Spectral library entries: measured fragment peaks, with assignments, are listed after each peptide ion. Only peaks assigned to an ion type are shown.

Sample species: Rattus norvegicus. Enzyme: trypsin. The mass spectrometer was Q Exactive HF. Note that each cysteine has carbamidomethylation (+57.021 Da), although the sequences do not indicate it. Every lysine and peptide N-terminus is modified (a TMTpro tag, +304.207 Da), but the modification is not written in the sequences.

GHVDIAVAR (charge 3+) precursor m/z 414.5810
110.07; 999 "Imm-H"
112.09; 30 "Imm-R-NH3"
143.12; 48 "int(AV-CO)"
158.09; 77 "y(1)-NH3+"
171.11; 40 "int(AV)"
175.12; 235 "y(1)+"
185.13; 29 "int(IA)"
187.11; 21 "int(VD-CO)"
201.12; 55 "int(DI-CO)"
209.14; 20 "int(HV-CO)"
215.10; 17 "int(VD)"
229.12; 63 "int(DI)"
229.13; 103 "y(2)-NH3+"
237.13; 16 "int(HV)"
246.16; 46 "y(2)+"
300.16; 103 "int(DIA)"
305.21; 96 "cleaved tag"
328.20; 31 "y(3)-NH3+"
334.24; 31 "a(1)+"
362.24; 506 "b(1)+"
399.22; 22 "int(VDIA)"
416.26; 224 "y(4)+"
471.30; 171 "a(2)+"
499.29; 603 "b(2)+"
529.35; 298 "y(5)+"
598.36; 32 "b(3)+"
627.35; 15 "y(6)-NH3+"
644.37; 416 "y(6)+"
713.39; 327 "b(4)+"
743.44; 137 "y(7)+"
880.50; 22 "y(8)+"
ID confidence: 0.99

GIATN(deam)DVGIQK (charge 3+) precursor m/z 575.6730
143.12; 250 "int(GI-CO)"
171.11; 43 "int(GI)"
226.16; 42 "y(1)++"
231.06; 70 "int(N(deam)D)"
305.21; 229 "cleaved tag"
332.11; 127 "int(TN(deam)D)"
362.24; 122 "b(1)+"
447.32; 87 "a(2)+"
451.32; 978 "y(1)+"
475.32; 355 "b(2)+"
546.36; 587 "b(3)+"
561.37; 315 "y(2)-H2O+"
562.35; 583 "y(2)-NH3+"
579.38; 879 "y(2)+"
629.39; 83 "b(4)-H2O+"
647.40; 260 "b(4)+"
692.46; 95 "y(3)+"
732.46; 40 "y(4)-NH3+"
749.48; 259 "y(4)+"
762.43; 153 "b(5)+"
859.45; 234 "b(6)-H2O+"
877.46; 999 "b(6)+"
948.53; 44 "a(7)+"
976.53; 160 "b(7)+"
1005.55; 45 "a(8)+"
1015.54; 86 "b(8)-H2O+"
1033.55; 570 "b(8)+"
ID confidence: 0.99